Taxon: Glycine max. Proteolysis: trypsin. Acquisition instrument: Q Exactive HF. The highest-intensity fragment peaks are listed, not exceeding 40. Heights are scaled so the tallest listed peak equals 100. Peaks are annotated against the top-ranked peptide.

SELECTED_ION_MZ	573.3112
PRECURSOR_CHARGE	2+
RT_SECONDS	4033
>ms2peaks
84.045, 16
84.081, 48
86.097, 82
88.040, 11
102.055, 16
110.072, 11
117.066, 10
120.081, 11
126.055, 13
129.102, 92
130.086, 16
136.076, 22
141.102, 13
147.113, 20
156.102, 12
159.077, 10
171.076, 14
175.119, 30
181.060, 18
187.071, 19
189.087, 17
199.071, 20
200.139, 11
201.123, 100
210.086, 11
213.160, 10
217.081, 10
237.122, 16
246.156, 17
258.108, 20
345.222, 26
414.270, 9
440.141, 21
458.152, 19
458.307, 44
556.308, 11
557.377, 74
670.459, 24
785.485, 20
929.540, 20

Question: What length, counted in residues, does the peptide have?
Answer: It has 11 residues.

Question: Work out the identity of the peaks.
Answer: Imm-E-H2O 84.045 | Imm-L/I 86.097 | Imm-D 88.040 | a1 102.055 | y1 175.119 | a2 189.087 | b2-H2O 199.071 | int(IV) 213.160 | b2 217.081 | y2 246.156 | y3 345.222 | b5-H2O 458.152 | y4 458.307 | y5 557.377 | y6 670.459 | y7 785.485 | y9 929.540

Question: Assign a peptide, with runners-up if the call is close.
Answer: ESGSDIVIVAR
Confidence: very strong, 99%